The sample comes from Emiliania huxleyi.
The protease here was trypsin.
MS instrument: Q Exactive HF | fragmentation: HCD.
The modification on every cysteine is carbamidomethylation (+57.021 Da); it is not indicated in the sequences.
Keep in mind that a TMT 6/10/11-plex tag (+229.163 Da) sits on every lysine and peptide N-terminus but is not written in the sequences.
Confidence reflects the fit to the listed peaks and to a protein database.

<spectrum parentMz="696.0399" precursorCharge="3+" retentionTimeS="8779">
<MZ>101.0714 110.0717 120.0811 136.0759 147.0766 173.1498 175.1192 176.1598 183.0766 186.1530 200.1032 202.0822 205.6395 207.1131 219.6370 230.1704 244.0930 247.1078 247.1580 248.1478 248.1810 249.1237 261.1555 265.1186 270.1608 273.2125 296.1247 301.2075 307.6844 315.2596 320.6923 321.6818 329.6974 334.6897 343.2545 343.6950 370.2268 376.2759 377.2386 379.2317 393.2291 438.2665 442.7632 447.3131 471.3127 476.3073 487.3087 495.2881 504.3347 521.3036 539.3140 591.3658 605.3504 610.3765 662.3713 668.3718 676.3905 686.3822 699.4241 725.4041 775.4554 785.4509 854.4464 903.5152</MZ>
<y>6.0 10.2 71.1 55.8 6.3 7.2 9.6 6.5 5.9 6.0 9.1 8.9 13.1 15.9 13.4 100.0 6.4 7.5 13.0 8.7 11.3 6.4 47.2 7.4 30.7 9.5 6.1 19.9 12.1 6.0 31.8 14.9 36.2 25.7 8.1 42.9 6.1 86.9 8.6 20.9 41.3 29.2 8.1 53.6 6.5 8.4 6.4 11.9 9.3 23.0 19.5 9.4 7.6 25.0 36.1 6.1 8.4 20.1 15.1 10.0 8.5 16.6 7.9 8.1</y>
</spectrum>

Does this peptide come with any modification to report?
The answer is no.

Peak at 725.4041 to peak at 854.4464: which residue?
The peaks are 129.0423 apart, matching glutamate (E) with residue mass 129.0426.

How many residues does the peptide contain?
Number of residues: 14.

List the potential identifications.
AHTFVVNSFEDYAK
Confidence in the match: 0.99

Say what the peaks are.
whole tag (230.1704); y1 (376.2759); imm. F (120.0811); imm. Y (136.0759); y2 (447.3131); b3-H2O++ (261.1555); b4++ (343.6950); b5++ (393.2291); b3++ (270.1608); b2 (438.2665); b4-H2O++ (334.6897); y3 (610.3765); b3-H2O (521.3036); b4 (686.3822); b1 (301.2075); b3 (539.3140); b5 (785.4509); b2++ (219.6370); imm. H (110.0717); y4 (725.4041); a1 (273.2125); internal NS (202.0822); b6++ (442.7632); y5 (854.4464); internal TF (249.1237); b4-H2O (668.3718)